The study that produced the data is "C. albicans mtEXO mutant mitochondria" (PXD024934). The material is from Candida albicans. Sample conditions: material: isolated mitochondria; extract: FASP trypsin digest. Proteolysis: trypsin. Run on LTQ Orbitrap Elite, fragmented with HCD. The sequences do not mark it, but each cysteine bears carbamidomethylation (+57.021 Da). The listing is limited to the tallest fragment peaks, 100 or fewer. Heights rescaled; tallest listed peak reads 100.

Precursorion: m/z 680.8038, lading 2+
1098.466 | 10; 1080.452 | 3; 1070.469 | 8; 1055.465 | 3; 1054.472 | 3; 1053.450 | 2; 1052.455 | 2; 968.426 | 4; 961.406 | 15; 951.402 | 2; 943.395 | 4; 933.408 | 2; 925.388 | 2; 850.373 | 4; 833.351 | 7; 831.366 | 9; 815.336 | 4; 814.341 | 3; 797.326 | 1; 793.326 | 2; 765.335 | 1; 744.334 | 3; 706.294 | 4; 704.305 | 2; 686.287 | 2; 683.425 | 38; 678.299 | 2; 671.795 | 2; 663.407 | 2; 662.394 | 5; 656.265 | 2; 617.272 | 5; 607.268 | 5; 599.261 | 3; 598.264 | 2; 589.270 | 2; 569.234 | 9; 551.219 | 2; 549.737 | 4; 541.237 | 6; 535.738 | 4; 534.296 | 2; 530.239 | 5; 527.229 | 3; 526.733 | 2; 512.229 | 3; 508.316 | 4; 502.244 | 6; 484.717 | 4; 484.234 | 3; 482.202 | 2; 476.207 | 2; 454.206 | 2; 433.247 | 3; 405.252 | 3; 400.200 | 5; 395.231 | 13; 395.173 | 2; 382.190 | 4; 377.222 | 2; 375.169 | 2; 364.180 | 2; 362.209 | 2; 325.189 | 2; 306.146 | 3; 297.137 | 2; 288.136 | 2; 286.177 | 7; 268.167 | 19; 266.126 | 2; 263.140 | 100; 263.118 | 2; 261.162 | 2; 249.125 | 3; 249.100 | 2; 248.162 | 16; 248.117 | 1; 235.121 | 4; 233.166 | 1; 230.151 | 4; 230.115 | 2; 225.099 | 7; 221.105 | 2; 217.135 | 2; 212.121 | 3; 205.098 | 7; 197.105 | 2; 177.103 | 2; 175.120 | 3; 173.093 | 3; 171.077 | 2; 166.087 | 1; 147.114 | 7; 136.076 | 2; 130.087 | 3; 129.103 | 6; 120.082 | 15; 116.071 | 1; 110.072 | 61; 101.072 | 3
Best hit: FGTSHSSEQHPF
ID confidence: 0.99
Modified residues: none | Error: +6.4 ppm | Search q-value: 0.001 | Protein match: Dihydroorotate dehydrogenase (quinone), mitochondrial (URA9, Q874I4) | Position in protein: 200-211 | Specificity: one end was not made by the enzyme | Order not fixed by the main ion series: none
Assigned peaks:
166.087  y1
263.140  y2
400.200  y3
744.334  y6
831.366  y7
968.426  y8
484.717  y8^2
1055.465  y9
607.268  y11^2
205.098  b2
306.146  b3
530.239  b5
617.272  b6
704.305  b7
833.351  b8
961.406  b9
1098.466  b10
549.737  b10^2
598.264  b11^2
382.190  y3-H2O
814.341  y7-NH3
951.402  y8-NH3
476.207  y8-NH3^2
288.136  b3-H2O
375.169  b4-H2O
512.229  b5-H2O
599.261  b6-H2O
686.287  b7-H2O
815.336  b8-H2O
943.395  b9-H2O
1080.452  b10-H2O
177.103  a2
502.244  a5
933.408  a9
1070.469  a10
671.795  precursor-H2O^2
197.105  int SH-CO
225.099  int SH
235.121  int HP
266.126  int QH
482.202  int SEQH
101.072  Imm-Q
110.072  Imm-H
120.082  Imm-F